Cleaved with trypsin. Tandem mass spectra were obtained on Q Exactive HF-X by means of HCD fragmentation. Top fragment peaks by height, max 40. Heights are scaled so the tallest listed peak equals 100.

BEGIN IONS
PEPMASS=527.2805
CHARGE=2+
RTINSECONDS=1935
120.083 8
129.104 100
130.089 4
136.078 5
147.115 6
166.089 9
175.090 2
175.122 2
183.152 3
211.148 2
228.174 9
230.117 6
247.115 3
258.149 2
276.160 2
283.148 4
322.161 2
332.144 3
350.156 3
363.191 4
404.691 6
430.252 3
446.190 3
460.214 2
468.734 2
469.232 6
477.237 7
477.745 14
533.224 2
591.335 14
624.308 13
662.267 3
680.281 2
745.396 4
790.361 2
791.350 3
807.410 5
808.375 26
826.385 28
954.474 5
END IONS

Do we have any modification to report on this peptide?
Yes - oxidation on W3.

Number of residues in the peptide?
Length: 8 residues.

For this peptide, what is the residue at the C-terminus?
Lysine, K.

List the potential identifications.
VKW(+15.99)FNSEK (90%)

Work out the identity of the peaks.
y1 = 147.115, y2 = 276.160, y3 = 363.191, y4 = 477.237, y5 = 624.308, y6 = 826.385, y7 = 954.474, y7(2+) = 477.745, b2 = 228.174, b3 = 430.252, y1-H2O = 129.104, y1-NH3 = 130.089, y2-H2O = 258.149, y4-NH3 = 460.214, y4-H2O(2+) = 230.117, y6-H2O = 808.375, y6-H2O(2+) = 404.691, y7-NH3(2+) = 469.232, b2-NH3 = 211.148, internal W(+15.99)F-CO = 322.161, internal W(+15.99)F = 350.156, immonium F = 120.083